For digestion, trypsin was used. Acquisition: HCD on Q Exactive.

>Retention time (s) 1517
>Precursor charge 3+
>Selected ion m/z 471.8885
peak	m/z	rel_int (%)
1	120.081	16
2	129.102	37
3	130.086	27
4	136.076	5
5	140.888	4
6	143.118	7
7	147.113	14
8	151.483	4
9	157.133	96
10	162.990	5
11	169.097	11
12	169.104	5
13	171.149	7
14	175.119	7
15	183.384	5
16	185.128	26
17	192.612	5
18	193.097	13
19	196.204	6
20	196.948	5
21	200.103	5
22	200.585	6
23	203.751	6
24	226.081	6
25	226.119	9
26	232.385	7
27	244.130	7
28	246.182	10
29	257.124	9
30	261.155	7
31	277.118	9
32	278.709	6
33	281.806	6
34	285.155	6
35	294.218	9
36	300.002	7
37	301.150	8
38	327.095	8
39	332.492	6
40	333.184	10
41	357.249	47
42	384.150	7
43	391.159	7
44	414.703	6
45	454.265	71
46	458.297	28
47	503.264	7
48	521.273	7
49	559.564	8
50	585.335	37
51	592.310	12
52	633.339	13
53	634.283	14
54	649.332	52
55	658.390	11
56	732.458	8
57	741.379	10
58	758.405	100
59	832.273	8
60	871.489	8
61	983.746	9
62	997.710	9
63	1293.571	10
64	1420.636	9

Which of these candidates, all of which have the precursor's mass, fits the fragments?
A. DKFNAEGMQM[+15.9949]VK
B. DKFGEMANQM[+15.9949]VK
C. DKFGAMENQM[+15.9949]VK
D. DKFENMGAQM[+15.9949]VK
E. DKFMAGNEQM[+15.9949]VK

Candidate D.

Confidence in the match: confident, 99%
Assigned peaks: y1+ (147.11); y2+ (246.18); y4+ (521.27); y5+ (592.31); y6+ (649.33); b2+ (244.13); b5+ (634.28); y1-H2O+ (129.10); y1-NH3+ (130.09); y4-H2O+ (503.26); y6-CH4SO+ (585.34); b2-H2O+ (226.12); immonium F (120.08)